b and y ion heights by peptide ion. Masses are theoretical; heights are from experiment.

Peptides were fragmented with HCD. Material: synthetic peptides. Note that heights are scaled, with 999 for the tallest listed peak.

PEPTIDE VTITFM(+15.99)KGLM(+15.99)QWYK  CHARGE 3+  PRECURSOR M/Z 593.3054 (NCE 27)
147.11 -- 155 y1
201.12 -- 383 b2
310.18 -- 71 y2
419.23 -- 53 b7++
496.26 -- 35 y3
608.80 -- 89 y9++
624.31 -- 40 y4
682.33 -- 377 y10++
709.36 -- 67 b6
732.85 -- 999 y11++
771.35 -- 55 y5
789.40 -- 938 y12++
839.92 -- 540 y13++
941.45 -- 176 y7
1069.55 -- 66 y8

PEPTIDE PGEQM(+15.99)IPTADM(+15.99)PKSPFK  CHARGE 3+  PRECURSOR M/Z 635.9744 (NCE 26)
147.11 -- 582 y1
155.08 -- 91 b2
284.12 -- 81 b3
294.18 -- 80 y2
352.21 -- 94 y6++
391.23 -- 73 y3
412.18 -- 173 b4
425.73 -- 300 y7++
483.24 -- 80 y8++
518.76 -- 69 y9++
559.22 -- 337 b5
617.81 -- 999 y11++
672.30 -- 871 b6
674.35 -- 76 y12++
703.41 -- 465 y6
758.34 -- 228 b14++
811.90 -- 141 y14++
870.40 -- 84 b8
880.41 -- 327 b16++
904.93 -- 260 y16++
941.44 -- 65 b9
965.48 -- 76 y8
1036.51 -- 66 y9
1056.47 -- 234 b10

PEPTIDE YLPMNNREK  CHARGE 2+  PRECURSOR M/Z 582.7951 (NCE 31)
147.11 -- 13 y1
276.16 -- 2 y2
277.15 -- 74 b2
330.67 -- 6 y5++
374.21 -- 3 b3
396.20 -- 26 y6++
432.26 -- 8 y3
444.72 -- 999 y7++
445.22 -- 344 b7++
501.26 -- 53 y8++
546.30 -- 16 y4
660.34 -- 120 y5
791.38 -- 103 y6
888.44 -- 588 y7
889.43 -- 213 b7
1001.52 -- 2 y8
1018.48 -- 2 b8

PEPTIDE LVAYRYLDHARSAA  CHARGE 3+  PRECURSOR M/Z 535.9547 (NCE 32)
161.09 -- 72 y2
213.16 -- 110 b2
248.12 -- 32 y3
284.20 -- 21 b3
306.66 -- 34 y6++
404.23 -- 14 y4
475.26 -- 31 y5
580.30 -- 18 y10++
612.32 -- 151 y6
661.83 -- 107 y11++
697.35 -- 999 y12++
723.39 -- 17 b12++
727.35 -- 42 y7
746.89 -- 394 y13++
994.54 -- 35 b8

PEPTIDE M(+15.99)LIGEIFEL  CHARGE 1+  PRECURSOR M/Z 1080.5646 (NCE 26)
261.13 -- 265 b2
374.21 -- 602 b3
408.21 -- 130 y3
431.23 -- 85 b4
521.30 -- 82 y4
560.27 -- 999 b5
673.36 -- 782 b6
707.36 -- 287 y6
820.43 -- 507 b7
820.45 -- 507 y7
949.47 -- 454 b8

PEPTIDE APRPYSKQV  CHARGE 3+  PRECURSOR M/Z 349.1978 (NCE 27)
118.09 -- 60 y1
163.10 -- 19 b3++
169.10 -- 16 b2
211.63 -- 6 b4++
246.14 -- 119 y2
325.20 -- 55 b3
361.20 -- 85 y6++
400.72 -- 9 b7++
439.25 -- 154 y7++
461.27 -- 76 y4
487.77 -- 999 y8++
585.31 -- 26 b5
624.34 -- 21 y5
672.35 -- 31 b6
721.39 -- 82 y6
800.44 -- 47 b7

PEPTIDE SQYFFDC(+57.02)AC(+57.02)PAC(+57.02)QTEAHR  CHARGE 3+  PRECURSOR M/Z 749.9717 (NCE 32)
175.12 -- 189 y1
216.10 -- 823 b2
312.18 -- 83 y2
379.16 -- 230 b3
383.21 -- 136 y3
451.20 -- 40 y7++
512.26 -- 56 y4
526.23 -- 27 b4
535.25 -- 178 y9++
613.31 -- 151 y5
615.26 -- 143 y10++
730.80 -- 121 y12++
741.36 -- 221 y6
788.31 -- 138 y13++
861.84 -- 154 y14++
901.39 -- 208 y7
935.38 -- 119 y15++
972.43 -- 111 y8
1016.91 -- 120 y16++
1069.48 -- 999 y9
1229.52 -- 249 y10
1300.55 -- 121 y11
1460.58 -- 48 y12
1575.61 -- 46 y13

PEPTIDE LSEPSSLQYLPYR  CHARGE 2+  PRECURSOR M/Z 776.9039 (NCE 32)
175.12 -- 165 y1
201.12 -- 120 b2
330.17 -- 18 b3
338.18 -- 36 y2
420.22 -- 32 y6++
427.22 -- 8 b4
435.24 -- 999 y3
548.32 -- 340 y4
601.28 -- 18 b6
612.32 -- 492 y10++
676.85 -- 9 y11++
711.38 -- 482 y5
714.37 -- 13 b7
839.44 -- 432 y6
842.43 -- 8 b8
952.53 -- 213 y7
1005.49 -- 17 b9
1039.56 -- 241 y8
1118.57 -- 12 b10
1126.59 -- 250 y9
1223.64 -- 742 y10
1352.68 -- 52 y11
1439.72 -- 49 y12